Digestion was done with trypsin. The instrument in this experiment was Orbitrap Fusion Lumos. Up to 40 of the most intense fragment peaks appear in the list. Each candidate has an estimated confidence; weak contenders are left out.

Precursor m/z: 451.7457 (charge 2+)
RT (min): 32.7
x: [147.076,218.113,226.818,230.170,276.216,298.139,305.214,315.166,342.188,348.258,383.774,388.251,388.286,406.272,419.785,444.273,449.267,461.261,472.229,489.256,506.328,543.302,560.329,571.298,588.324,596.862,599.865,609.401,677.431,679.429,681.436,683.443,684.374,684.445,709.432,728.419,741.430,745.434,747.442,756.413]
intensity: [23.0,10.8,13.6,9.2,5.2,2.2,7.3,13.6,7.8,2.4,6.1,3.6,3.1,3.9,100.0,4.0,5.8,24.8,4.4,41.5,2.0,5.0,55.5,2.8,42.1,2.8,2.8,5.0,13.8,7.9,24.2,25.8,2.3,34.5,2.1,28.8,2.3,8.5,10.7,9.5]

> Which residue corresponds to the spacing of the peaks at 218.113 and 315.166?
The two peaks differ by 97.053; this matches proline (P), residue mass 97.053.

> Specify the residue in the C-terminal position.
That is glutamine (Q).

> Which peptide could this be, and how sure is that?
RANFVPAQ
Confidence in the match: 0.99

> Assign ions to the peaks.
147.076,y1
218.113,y2
298.139,y3-NH3
315.166,y3
342.188,b3
461.261,a4
472.229,b4-NH3
489.256,b4
560.329,a5
571.298,b5-NH3
588.324,b5
728.419,a7
756.413,b7

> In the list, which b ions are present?
b3, b4, b5 and b7.

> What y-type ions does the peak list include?
y1, y2 and y3.